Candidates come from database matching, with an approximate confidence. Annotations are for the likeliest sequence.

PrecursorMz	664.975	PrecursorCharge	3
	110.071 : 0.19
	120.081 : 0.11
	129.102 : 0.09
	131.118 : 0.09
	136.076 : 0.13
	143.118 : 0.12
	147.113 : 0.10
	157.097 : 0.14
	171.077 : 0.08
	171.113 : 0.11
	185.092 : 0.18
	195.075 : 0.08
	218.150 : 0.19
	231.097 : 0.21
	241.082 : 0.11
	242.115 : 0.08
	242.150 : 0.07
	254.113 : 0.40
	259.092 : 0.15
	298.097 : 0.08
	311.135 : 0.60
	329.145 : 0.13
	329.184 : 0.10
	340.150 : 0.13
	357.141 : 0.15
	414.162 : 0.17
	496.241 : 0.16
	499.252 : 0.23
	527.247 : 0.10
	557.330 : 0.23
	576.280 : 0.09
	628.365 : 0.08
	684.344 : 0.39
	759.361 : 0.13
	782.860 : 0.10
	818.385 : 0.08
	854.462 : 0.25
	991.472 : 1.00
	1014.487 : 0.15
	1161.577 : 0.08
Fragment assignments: [(147.113, "y1"), (218.150, "y2"), (557.330, "y5"), (628.365, "y6"), (854.462, "y8"), (1014.487, "y9"), (576.280, "y10^2"), (782.860, "y13^2"), (818.385, "y14^2"), (259.092, "b2"), (129.102, "y1-H2O"), (329.184, "y3-H2O"), (241.082, "b2-H2O"), (340.150, "b3-H2O"), (231.097, "a2"), (110.071, "immonium H"), (136.076, "immonium Y")]
Putative peptide: EEVASYYHC[+57.0215]PEAPLEAK
Probability: 99%
Could also be: nothing close
Molecular formula: C88H129N21O30S; Calculated mass: 1991.8935 Da; Intensity explained: 34%; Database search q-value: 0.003; Source protein: Tyrosine aminotransferase (Tat, Q8QZR1); Location: 120-136

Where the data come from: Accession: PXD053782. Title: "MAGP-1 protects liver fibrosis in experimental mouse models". Species: Mus musculus. Digest: trypsin. Fragmentation: HCD; instrument: LTQ Orbitrap Elite.